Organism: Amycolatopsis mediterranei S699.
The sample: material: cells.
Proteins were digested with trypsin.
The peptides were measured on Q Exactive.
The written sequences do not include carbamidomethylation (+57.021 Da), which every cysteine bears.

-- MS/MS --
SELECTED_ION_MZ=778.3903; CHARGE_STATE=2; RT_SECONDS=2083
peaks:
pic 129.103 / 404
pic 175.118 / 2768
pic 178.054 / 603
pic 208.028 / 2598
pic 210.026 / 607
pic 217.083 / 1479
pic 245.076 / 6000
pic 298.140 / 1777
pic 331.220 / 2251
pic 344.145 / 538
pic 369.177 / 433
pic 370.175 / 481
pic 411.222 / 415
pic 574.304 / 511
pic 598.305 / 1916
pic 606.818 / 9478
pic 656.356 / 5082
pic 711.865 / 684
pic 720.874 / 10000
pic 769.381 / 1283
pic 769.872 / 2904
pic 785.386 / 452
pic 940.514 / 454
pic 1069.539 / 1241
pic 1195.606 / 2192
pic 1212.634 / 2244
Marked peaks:
175.12,y1 +R
331.22,y2 +R
574.30,y4 +NE
1212.63,y10
606.82,y10 2+
656.36,y11 2+ +V
720.87,y12 2+ +E
245.08,b2 +DE
344.15,b3 +V
785.39,y6-NH3
1195.61,y10-NH3
598.31,y10-NH3 2+
711.87,y12-H2O 2+
217.08,a2
769.38,precursor-H2O 2+
769.87,precursor-NH3 2+
298.14,int PAE
411.22,int PAEI
What it could be: {"DEVPAEIVENERR": "99%"}
Mods: none
Chemical formula: C64H106N20O25
Precursor mass error: +1.4 ppm
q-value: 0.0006
Source protein: Elongation factor Ts (tsf, A0A9R0NTU0)